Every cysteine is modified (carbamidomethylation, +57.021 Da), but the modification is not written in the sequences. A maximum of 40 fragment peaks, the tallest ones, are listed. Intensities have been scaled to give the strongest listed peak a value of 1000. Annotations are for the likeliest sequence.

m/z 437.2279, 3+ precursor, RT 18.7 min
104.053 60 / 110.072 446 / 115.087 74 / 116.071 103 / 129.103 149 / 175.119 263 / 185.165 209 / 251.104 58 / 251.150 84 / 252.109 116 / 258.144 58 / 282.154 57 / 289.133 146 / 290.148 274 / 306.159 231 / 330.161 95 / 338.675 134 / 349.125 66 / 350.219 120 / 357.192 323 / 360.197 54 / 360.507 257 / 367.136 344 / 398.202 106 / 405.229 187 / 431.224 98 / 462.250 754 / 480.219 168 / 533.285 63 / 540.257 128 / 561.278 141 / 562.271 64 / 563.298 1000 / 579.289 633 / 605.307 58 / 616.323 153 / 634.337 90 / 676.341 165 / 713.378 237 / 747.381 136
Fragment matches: {"y1+ +R": 175.119, "y2+ +M": 306.159, "y3+ +V": 405.229, "y4+ +G": 462.250, "y5+ +T": 563.298, "y5++": 282.154, "y6+ +A": 634.337, "b3+ +VLH": 350.219, "b5+ +ND": 579.289, "b5++": 290.148, "b6+ +P": 676.341, "b6++": 338.675, "b7+ +A": 747.381, "y2-NH3+": 289.133, "y6-H2O+": 616.323, "y7-H2O+": 713.378, "y7-H2O++": 357.192, "y10-H2O++": 540.257, "b5-H2O+": 561.278, "b6-NH3++": 330.161, "a2+": 185.165, "parent-H2O+++": 431.224, "internal LH": 251.150, "internal HN": 252.109, "internal TGV": 258.144, "internal HND": 367.136, "internal LHND": 480.219, "imm(M)": 104.053, "imm(H)": 110.072}
Candidates, best first:
1. VLHNDPATGVMR [0.99]
PTMs: none; Molecular formula: C55H92N18O17S; Bond coverage: 8 of 11; Species: Photorhabdus laumondii; Observed mass: 1308.662 Da; Residues whose order the peaks leave open: V1-H3, N4-D5

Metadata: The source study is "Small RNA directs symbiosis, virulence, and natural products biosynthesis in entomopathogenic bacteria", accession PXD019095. The specimen is from Photorhabdus laumondii. Cleavage enzyme: trypsin. Mass spectrometer used: Q Exactive.